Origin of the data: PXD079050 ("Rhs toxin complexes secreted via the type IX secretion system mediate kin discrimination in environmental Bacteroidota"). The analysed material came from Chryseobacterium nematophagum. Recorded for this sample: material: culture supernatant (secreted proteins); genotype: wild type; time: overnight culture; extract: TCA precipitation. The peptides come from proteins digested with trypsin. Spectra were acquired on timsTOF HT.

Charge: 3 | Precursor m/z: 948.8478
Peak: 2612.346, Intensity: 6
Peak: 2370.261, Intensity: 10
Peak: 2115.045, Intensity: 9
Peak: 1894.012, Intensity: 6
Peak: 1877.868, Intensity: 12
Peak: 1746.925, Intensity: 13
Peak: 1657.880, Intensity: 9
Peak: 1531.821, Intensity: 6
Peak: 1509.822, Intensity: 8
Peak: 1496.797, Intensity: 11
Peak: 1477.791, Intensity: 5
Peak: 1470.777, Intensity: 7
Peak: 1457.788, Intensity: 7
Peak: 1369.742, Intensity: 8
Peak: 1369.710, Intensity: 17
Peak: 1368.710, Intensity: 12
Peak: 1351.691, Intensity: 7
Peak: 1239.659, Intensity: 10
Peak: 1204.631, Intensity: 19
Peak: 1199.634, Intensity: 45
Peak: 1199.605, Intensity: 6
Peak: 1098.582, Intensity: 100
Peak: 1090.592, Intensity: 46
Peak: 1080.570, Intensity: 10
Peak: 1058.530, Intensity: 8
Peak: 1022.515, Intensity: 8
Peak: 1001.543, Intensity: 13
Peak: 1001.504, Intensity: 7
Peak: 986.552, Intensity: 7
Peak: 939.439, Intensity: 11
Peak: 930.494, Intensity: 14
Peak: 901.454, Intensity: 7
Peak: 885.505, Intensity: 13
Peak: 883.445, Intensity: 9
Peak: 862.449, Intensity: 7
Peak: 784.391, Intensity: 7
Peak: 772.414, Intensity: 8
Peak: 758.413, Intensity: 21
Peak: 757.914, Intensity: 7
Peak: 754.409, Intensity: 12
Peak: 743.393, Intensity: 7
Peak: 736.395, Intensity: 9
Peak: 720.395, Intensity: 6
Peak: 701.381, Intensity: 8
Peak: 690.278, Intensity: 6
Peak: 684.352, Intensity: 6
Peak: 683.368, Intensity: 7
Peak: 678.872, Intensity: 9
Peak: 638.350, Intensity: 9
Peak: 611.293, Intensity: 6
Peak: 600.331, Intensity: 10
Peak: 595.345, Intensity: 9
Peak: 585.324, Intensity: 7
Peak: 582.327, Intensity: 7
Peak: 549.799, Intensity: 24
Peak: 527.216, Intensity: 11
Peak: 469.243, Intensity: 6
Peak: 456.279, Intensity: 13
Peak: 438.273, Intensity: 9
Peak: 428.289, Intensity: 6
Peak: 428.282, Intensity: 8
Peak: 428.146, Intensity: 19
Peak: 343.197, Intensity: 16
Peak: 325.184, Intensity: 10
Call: GATLIGSTALTTSTVTGLTPATAYTFTVK - 99%
Error: +1.7 ppm | Protein match: T9SS C-terminal target domain-containing protein (D1632_11050, A0A3M7LD22) | Residues: 695-723 | Protein's organism: Chryseobacterium nematophagum | Residues the ladder does not order: G1-L4, G6-S7, T12-V15, G17-L18, T22-A23, T25-K29
Annotated peaks: 325.184 (b4-H2O), 343.197 (b4), 428.289 (a5), 438.273 (b5-H2O), 456.279 (b5), 549.799 (y10++), 582.327 (b7-H2O), 595.345 (y5), 600.331 (b7), 683.368 (b8-H2O), 701.381 (b8), 754.409 (b9-H2O), 758.413 (y6), 772.414 (b9), 885.505 (b10), 930.494 (y8), 986.552 (b11), 1001.543 (y9), 1080.570 (y10-H2O), 1098.582 (y10), 1199.634 (y11), 1369.742 (y13), 1457.788 (b16-H2O), 1470.777 (y14), 1746.925 (b19)